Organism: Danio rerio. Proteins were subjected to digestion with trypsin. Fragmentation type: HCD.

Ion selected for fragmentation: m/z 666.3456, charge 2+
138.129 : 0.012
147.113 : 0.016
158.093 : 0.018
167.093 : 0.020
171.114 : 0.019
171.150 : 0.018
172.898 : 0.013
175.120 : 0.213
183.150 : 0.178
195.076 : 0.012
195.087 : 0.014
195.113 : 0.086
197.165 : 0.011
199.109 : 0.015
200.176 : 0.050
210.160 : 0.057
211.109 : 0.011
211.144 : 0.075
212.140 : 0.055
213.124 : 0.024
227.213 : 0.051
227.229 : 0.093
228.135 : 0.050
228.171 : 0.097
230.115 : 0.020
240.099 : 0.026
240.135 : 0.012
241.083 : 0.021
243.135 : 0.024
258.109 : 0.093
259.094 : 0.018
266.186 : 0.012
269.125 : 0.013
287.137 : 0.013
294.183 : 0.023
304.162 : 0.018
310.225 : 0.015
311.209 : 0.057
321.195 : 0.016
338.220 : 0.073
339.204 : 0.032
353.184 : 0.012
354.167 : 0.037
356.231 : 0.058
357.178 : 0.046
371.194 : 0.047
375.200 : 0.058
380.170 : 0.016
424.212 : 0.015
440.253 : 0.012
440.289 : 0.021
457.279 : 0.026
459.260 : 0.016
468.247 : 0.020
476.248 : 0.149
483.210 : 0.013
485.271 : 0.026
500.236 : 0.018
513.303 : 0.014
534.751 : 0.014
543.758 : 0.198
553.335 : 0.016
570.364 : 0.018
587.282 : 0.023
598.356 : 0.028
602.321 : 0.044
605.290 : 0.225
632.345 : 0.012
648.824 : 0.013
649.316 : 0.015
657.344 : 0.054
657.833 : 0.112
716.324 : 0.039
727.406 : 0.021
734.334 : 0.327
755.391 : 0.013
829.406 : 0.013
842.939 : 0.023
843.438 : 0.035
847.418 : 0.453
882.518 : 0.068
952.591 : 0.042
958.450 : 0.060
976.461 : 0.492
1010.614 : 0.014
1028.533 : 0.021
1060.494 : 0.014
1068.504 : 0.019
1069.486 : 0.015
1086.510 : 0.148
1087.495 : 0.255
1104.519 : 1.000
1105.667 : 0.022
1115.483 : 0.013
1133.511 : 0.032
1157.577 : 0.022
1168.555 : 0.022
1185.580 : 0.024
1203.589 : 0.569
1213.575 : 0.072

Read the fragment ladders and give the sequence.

The precursor sits at m/z 666.3456 with charge 2+, so the neutral mass is 1330.677 Da.

y ladder from the C-terminus, baseline water + proton = 19.018:
y1 175.120: +156.102 = R
y2 304.162: +129.042 = E
y3 375.200: +71.038 = A
y4 476.248: +101.048 = T
y5 605.290: +129.042 = E
y6 734.334: +129.044 = E
y7 847.418: +113.084 = L/I
y8 976.461: +129.043 = E
y9 1104.519: +128.058 = Q
y10 1203.589: +99.070 = V
Difference between MH+ and the last y ion: 128.09 = K

Take a proton (1.007) as the start and read the b series from the N-terminus:
b2 228.171: +227.164 = a gap, perhaps K + V
b3 356.231: +128.060 = Q
b4 485.271: +129.040 = E
b5 598.356: +113.085 = L/I
b6 727.406: +129.050 = E
b 1028.533: +301.127 = an unresolved gap
b 1157.577: +129.044 = E
From: last b ion; to: whole peptide (MH+ - H2O); difference: 156.10 = R

The assignment is KVQELEETAER, and calculation gives its mass as 1330.673 Da. Note that the steps do not separate L from I.

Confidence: 99%
Peak identities: y1-NH3 = 158.093 | y1 = 175.120 | a2 = 200.176 | b2-H2O = 210.160 | b2-NH3 = 211.144 | int VQ = 228.135 | b2 = 228.171 | int QE-CO = 230.115 | int QE-H2O = 240.099 | int EE-H2O = 241.083 | int EL = 243.135 | int QE = 258.109 | int EE = 259.094 | y2-NH3 = 287.137 | y2 = 304.162 | b3-H2O = 338.220 | b3-NH3 = 339.204 | int QEL-H2O = 353.184 | b3 = 356.231 | int VQE = 357.178 | int QEL = 371.194 | y3 = 375.200 | y7^2 = 424.212 | a4 = 457.279 | b4-NH3 = 468.247 | y4 = 476.248 | b4 = 485.271 | int QELE = 500.236 | y9-H2O^2 = 543.758 | a5 = 570.364 | y5-H2O = 587.282 | b5 = 598.356 | y5 = 605.290 | precursor-H2O^2 = 657.344 | precursor-NH3^2 = 657.833 | y6-H2O = 716.324 | b6 = 727.406 | y6 = 734.334 | y7-H2O = 829.406 | y7 = 847.418 | y8-H2O = 958.450 | y8 = 976.461 | b9 = 1028.533 | y9-H2O = 1086.510 | y9-NH3 = 1087.495 | y9 = 1104.519 | b10 = 1157.577 | y10-H2O = 1185.580 | y10 = 1203.589